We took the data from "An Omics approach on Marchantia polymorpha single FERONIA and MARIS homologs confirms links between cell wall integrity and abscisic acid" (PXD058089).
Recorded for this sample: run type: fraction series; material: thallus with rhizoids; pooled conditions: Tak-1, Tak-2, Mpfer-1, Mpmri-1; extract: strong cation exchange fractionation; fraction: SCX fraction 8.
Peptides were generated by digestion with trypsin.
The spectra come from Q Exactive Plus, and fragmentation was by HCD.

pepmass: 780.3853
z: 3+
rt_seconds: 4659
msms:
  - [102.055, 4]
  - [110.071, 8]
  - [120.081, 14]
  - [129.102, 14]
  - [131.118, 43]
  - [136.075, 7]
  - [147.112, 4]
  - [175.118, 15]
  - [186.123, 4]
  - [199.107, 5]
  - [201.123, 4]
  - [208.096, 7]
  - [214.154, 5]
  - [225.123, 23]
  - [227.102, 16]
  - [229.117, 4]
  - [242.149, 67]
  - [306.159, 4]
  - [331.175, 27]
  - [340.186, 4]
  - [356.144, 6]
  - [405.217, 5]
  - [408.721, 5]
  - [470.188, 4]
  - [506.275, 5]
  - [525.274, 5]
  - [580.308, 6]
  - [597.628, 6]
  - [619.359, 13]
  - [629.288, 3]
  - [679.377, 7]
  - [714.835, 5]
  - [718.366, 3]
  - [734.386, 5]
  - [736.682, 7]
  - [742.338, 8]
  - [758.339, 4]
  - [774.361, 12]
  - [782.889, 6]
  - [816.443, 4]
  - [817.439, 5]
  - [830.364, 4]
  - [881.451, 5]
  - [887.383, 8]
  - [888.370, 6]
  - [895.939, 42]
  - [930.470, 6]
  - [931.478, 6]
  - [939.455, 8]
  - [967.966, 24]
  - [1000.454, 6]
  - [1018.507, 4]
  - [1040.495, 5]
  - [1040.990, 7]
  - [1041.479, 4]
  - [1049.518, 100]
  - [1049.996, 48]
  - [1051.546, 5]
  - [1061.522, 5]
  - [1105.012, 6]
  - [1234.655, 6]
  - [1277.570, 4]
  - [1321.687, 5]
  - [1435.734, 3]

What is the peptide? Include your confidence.
LQYGSPEENSGKPAFDITVMR
Confidence: high, 99%
Close rivals: n/a

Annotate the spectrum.
mz,ion
102.055,immonium E
120.081,immonium F
136.075,immonium Y
175.118,y1
186.123,int(GK)
199.107,int(PE-CO)
201.123,int(TV)
214.154,a2
225.123,b2-NH3
227.102,int(PE)
229.117,int(DI)
242.149,b2
306.159,y2
356.144,int(PEE)
405.217,b3
470.188,int(PEEN)
506.275,y4
525.274,y9²⁺
619.359,y5
629.288,b6-NH3
718.366,y13²⁺
734.386,y6
758.339,b7-NH3
782.889,y14²⁺
881.451,y7
887.383,b8-NH3
895.939,y16²⁺
939.455,y17²⁺
967.966,b18²⁺
1040.495,y19-H2O²⁺
1040.990,y19-NH3²⁺
1105.012,y20-NH3²⁺
1234.655,y11
1321.687,y12
1435.734,y13